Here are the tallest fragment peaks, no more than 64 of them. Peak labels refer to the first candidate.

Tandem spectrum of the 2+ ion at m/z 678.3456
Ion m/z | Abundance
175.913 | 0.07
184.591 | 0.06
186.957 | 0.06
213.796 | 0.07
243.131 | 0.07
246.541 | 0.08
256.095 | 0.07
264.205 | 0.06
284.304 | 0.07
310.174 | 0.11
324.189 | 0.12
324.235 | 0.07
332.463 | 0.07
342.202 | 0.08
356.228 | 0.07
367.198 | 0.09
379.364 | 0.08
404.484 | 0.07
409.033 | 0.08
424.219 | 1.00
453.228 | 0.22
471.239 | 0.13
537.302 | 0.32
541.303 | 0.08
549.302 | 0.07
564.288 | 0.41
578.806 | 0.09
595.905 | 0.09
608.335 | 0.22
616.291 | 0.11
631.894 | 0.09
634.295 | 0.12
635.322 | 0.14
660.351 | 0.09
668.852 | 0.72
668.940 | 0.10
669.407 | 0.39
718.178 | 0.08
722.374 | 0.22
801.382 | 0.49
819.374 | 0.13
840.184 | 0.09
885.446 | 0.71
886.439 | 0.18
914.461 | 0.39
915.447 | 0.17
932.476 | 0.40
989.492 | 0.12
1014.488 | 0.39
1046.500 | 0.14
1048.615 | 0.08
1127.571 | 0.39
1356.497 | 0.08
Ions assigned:
424.219 → y4
885.446 → y8
801.382 → b7-18
564.288 → y10^2
932.476 → b8
1127.571 → y10
1014.488 → y9
914.461 → b8-18
537.302 → y5
608.335 → y6
722.374 → y7
453.228 → b4-18
915.447 → b8-17
1046.500 → b10
819.374 → b7
471.239 → b4
324.189 → b3-18
989.492 → b9
616.291 → b5-18
310.174 → y2
578.806 → b11-18^2
367.198 → y3
342.202 → b3
243.131 → internal LE
356.228 → internal IGGK
Candidates:
1) EVLEYNAIGGKY (confidence 0.99)
Molecular formula: C62H94N14O20; Monoisotopic mass: 1354.6769 Da; Precursor mass error: -0.2 ppm; Intensity explained: 67%; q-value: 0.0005; From protein: Farnesyl pyrophosphate synthase (FDPS, P14324); Protein positions: 113-124

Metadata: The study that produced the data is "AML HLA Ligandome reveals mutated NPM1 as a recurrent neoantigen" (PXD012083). Sampled organism(s): Homo sapiens. Experimental condition: material: peripheral blood mononuclear cells; clinical group: acute myeloid leukemia; extract: HLA-bound peptides (immunoprecipitation). Protease treatment was omitted before the peptides were measured. Spectra were acquired by CID fragmentation.